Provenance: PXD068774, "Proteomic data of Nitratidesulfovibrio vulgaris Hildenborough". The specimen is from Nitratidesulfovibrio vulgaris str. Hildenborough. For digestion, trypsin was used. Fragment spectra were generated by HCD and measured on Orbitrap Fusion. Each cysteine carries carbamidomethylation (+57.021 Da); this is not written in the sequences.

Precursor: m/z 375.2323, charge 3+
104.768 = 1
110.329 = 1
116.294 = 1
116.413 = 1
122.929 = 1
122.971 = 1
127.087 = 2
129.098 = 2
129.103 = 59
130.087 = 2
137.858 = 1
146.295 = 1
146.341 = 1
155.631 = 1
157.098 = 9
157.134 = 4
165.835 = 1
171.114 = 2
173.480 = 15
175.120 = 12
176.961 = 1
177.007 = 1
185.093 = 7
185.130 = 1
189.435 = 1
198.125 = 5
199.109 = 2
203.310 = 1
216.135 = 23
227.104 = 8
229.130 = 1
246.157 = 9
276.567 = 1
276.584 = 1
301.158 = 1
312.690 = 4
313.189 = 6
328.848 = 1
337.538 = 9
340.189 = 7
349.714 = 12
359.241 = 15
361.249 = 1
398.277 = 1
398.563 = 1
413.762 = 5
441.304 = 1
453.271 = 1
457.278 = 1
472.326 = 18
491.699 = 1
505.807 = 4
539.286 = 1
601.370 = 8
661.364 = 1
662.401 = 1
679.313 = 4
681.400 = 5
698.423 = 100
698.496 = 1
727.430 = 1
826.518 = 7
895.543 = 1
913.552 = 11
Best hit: LPSKPELLAR
Match probability: 99%
Chemical formula: C51H90N14O14
Theoretical neutral mass: 1122.6761 Da
Precursor mass error: -0.9 ppm
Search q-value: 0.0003
From protein: Large ribosomal subunit protein uL10 (rplJ, Q727C9)
Position in protein: 127-136
Protein's organism: Nitratidesulfovibrio vulgaris
Labelled peaks:
104.768 = 1 = n/a
110.329 = 1 = n/a
116.294 = 1 = n/a
116.413 = 1 = n/a
122.929 = 1 = n/a
122.971 = 1 = n/a
127.087 = 2 = n/a
129.098 = 2 = n/a
129.103 = 59 = n/a
130.087 = 2 = n/a
137.858 = 1 = n/a
146.295 = 1 = n/a
146.341 = 1 = n/a
155.631 = 1 = n/a
157.098 = 9 = int. PS-28
157.134 = 4 = int. LA-28
165.835 = 1 = n/a
171.114 = 2 = n/a
173.480 = 15 = n/a
175.120 = 12 = y1
176.961 = 1 = n/a
177.007 = 1 = n/a
185.093 = 7 = int. PS
185.130 = 1 = int. LA
189.435 = 1 = n/a
198.125 = 5 = int. SK-18
199.109 = 2 = int. PE-28
203.310 = 1 = n/a
216.135 = 23 = int. SK
227.104 = 8 = int. PE
229.130 = 1 = y2-17
246.157 = 9 = y2
276.567 = 1 = n/a
276.584 = 1 = n/a
301.158 = 1 = n/a
312.690 = 4 = n/a
313.189 = 6 = int. PSK
328.848 = 1 = n/a
337.538 = 9 = y9^3
340.189 = 7 = int. PEL
349.714 = 12 = y6^2
359.241 = 15 = y3
361.249 = 1 = n/a
398.277 = 1 = n/a
398.563 = 1 = n/a
413.762 = 5 = y7^2
441.304 = 1 = n/a
453.271 = 1 = int. PELL
457.278 = 1 = y8^2
472.326 = 18 = y4
491.699 = 1 = n/a
505.807 = 4 = y9^2
539.286 = 1 = int. PSKPE
601.370 = 8 = y5
661.364 = 1 = n/a
662.401 = 1 = n/a
679.313 = 4 = n/a
681.400 = 5 = y6-17
698.423 = 100 = y6
698.496 = 1 = n/a
727.430 = 1 = n/a
826.518 = 7 = y7
895.543 = 1 = y8-18
913.552 = 11 = y8